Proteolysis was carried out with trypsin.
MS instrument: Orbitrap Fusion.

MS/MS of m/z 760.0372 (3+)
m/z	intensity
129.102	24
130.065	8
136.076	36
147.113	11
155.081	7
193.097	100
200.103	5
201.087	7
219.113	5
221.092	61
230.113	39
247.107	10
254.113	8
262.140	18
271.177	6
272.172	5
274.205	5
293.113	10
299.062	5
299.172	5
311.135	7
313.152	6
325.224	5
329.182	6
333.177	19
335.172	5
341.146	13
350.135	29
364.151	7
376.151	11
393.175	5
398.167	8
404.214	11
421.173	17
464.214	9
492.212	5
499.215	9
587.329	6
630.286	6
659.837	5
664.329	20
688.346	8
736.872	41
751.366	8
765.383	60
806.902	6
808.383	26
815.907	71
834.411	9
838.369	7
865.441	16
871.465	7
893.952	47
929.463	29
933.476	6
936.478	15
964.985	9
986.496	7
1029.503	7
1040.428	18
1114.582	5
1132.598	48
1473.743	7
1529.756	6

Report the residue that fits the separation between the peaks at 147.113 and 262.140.
The interval measures 115.027 and matches aspartate (D), residue mass 115.027.

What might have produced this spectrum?
#1 GYEAAGVTGPGGEPVKGSPYAADK | almost certain, 99%

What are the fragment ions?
{"147.113": "y1", "262.140": "y2", "333.177": "y3", "404.214": "y4", "664.329": "y6", "751.366": "y7", "808.383": "y8", "936.478": "y9", "1132.598": "y11", "659.837": "y13++", "688.346": "y14++", "736.872": "y15++", "1529.756": "y16", "765.383": "y16++", "815.907": "y17++", "865.441": "y18++", "893.952": "y19++", "929.463": "y20++", "964.985": "y21++", "1029.503": "y22++", "221.092": "b2", "350.135": "b3", "421.173": "b4", "492.212": "b5", "129.102": "y1-H2O", "1114.582": "y11-H2O", "806.902": "y17-H2O++", "630.286": "b7-H2O", "193.097": "a2", "393.175": "a4", "464.214": "a5", "155.081": "int(GP)", "200.103": "int(AAG)", "201.087": "int(EA)", "293.113": "int(YE)", "299.172": "int(AAGV)", "313.152": "int(TGPG)", "325.224": "int(PVK)", "329.182": "int(AGVT)", "341.146": "int(PGGE)", "364.151": "int(YEA)", "136.076": "imm(Y)"}

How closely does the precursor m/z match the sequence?
Computed m/z 760.0377, giving -0.7 ppm error.

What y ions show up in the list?
y1, y2, y3, y4, y6, y7, y8, y9, y11, y13, y14, y15, y16, y17, y18, y19, y20, y21 and y22.